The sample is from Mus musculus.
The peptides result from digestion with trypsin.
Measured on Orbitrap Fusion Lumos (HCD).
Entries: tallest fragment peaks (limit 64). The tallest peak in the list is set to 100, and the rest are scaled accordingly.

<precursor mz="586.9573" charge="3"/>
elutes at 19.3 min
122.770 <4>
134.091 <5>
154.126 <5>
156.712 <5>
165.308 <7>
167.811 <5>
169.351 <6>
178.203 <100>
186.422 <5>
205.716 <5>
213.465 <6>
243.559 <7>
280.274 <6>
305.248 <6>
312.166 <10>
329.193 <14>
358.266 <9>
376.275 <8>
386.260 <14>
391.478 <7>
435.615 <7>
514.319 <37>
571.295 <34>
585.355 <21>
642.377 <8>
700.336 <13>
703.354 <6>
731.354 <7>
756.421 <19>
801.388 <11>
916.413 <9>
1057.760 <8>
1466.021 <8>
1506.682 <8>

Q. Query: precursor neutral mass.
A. Neutral mass: 1757.850 Da; formula: (m/z − 1.00728) × 3.

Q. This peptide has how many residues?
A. Length: 16 residues.

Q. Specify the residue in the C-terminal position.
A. It is arginine (R).

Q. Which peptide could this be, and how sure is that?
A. (+229.16)-GVQAGNSDTEGGQPGR
Confidence in the match: 0.99
Runners-up: nothing close

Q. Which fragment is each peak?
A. b3 514.319, y6 571.295, b4 585.355, b6 756.421, y3 329.193, b2 386.260, y7 700.336, y8 801.388, y3-NH3 312.166, y9 916.413, a2 358.266, b5 642.377